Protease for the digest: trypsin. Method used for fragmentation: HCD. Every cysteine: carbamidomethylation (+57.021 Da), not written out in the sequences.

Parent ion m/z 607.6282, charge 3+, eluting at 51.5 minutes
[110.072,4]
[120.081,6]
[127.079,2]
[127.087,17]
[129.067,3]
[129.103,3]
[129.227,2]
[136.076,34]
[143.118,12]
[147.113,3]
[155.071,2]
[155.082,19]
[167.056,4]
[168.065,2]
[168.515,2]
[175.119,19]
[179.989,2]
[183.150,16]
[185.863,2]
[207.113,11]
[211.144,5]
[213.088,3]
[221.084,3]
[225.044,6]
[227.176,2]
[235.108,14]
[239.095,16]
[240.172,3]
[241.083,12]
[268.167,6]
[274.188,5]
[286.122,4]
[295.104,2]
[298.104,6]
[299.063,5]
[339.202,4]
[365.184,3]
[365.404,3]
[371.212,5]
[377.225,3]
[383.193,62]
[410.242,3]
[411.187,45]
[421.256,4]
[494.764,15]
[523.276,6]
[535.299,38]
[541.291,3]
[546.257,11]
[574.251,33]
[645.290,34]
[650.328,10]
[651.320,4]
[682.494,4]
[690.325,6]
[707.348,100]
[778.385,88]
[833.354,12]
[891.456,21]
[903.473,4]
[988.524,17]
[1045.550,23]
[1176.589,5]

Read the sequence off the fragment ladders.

The precursor sits at m/z 607.6282 with charge 3+, so the neutral mass is 1819.863 Da.

From a start of water plus a proton (19.018), the y ions read from the C-terminal end:
y1 175.119: +156.101 = R
y2 274.188: +99.069 = V
y3 421.256: +147.068 = F
y4 535.299: +114.043 = N
y5 650.328: +115.029 = D
y6 707.348: +57.020 = G
y7 778.385: +71.037 = A
y9 988.524: +210.139 = a gap, perhaps L/I + P
y10 1045.550: +57.026 = G
y11 1176.589: +131.039 = M
The whole peptide (MH+) lies 644.28 above the last y ion, matching a stretch that the mass alone does not identify

b ions, from the N-terminus, starting at a proton (1.007):
b? 241.083: +240.076 = a stretch that the mass alone does not identify
b? 298.104: +57.021 = G
b? 411.187: +113.083 = L/I
b? 574.251: +163.064 = Y
b? 645.290: +71.039 = A
b? 833.354: +188.064 = a gap, perhaps G + M, or S + T

Together the steps give <gap 240.076>GLYAMG<gap 210.139>AGDNFVR, with each open stretch written as its mass. I and L are not distinguished.

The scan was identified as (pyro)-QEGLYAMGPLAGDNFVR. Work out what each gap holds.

240.076 Da is (pyro)-QE, whose residues add up to 240.075.
210.139 Da is PL, whose residues add up to 210.137.
The peptide's calculated mass is 1819.856 Da.

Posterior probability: 0.99
Annotation: 707.35 = y6, 778.39 = y7, 383.19 = a4, 411.19 = b4, 535.30 = y4, 136.08 = immonium Y, 645.29 = b6, 574.25 = b5, 1045.55 = y10, 155.08 = internal GP, 175.12 = y1, 988.52 = y9, 127.09 = internal GP-CO, 183.15 = internal PL-CO, 494.76 = y9++, 235.11 = internal YA, 241.08 = b2, 833.35 = b8, 546.26 = a5, 207.11 = internal YA-CO, 650.33 = y5, 268.17 = internal GPL, 120.08 = immonium F, 690.33 = y6-NH3, 298.10 = b3, 523.28 = y10++, 211.14 = internal PL, 274.19 = y2, 1176.59 = y11, 286.12 = internal MGP, 339.20 = internal GPLA, 421.26 = y3, 213.09 = a2, 129.07 = internal AG